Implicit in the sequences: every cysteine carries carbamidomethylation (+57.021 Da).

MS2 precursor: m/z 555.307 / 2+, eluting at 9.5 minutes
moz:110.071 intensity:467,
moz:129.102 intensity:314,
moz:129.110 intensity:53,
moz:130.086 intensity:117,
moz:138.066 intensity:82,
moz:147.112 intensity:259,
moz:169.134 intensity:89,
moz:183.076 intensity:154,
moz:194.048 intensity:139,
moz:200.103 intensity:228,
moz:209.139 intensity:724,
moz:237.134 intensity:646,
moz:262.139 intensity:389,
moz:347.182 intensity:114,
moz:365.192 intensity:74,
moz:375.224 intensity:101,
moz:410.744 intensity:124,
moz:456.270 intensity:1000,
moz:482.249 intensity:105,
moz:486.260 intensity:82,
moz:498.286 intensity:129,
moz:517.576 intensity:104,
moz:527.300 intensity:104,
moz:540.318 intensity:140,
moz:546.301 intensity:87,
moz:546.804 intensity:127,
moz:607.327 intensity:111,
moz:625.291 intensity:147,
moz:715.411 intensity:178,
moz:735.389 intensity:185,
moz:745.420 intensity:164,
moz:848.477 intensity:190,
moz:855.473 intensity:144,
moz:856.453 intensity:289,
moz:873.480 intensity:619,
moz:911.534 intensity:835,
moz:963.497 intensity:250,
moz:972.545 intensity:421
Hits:
- HVQK[+114.0429]QIDK [99%]
Theoretical neutral mass: 1108.5989 Da; Share of listed intensity explained: 62%; Protein's organism: Mus musculus; Order taken from the database: none
Peak annotations: 110.071: Imm-H, 129.102: y1-H2O, 130.086: y1-NH3, 147.112: y1, 209.139: a2, 237.134: b2, 262.139: y2, 347.182: b3-H2O, 365.192: b3, 375.224: y3, 482.249: b7++, 486.260: y4-NH3, 546.301: precursor-H2O++, 607.327: b4, 735.389: b5, 745.420: y5, 848.477: b6, 855.473: y6-H2O, 856.453: y6-NH3, 873.480: y6, 963.497: b7, 972.545: y7

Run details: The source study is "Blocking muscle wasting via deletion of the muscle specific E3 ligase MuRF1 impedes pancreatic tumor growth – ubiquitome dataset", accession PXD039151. organism=Mus musculus. Digest: trypsin. Acquisition: HCD on Orbitrap Fusion Lumos.